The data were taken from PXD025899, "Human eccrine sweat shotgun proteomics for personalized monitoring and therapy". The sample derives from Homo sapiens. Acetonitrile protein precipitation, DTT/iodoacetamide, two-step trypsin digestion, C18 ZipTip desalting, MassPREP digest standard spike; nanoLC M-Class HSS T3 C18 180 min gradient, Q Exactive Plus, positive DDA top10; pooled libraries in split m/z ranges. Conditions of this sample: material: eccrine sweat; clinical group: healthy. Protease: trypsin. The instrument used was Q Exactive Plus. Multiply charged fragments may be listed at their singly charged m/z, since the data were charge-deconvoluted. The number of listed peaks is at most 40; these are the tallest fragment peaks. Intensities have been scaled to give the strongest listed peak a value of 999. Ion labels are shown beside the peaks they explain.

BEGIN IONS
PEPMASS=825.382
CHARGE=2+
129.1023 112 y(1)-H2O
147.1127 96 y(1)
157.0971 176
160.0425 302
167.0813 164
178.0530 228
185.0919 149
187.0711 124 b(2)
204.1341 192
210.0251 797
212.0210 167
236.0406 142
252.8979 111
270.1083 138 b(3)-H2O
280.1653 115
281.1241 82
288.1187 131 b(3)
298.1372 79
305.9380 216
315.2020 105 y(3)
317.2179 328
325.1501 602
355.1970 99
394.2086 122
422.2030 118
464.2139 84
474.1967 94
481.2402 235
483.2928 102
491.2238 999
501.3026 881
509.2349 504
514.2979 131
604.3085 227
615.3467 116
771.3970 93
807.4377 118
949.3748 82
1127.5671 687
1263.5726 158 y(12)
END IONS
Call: GETVSGGNFHGEYPAK (90%)
Molecular formula: C72H104N20O25; Cleavages seen: 5 of 15; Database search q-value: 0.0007; Order not shown by the fragments: G1-E2, S5-Y13, P14-A15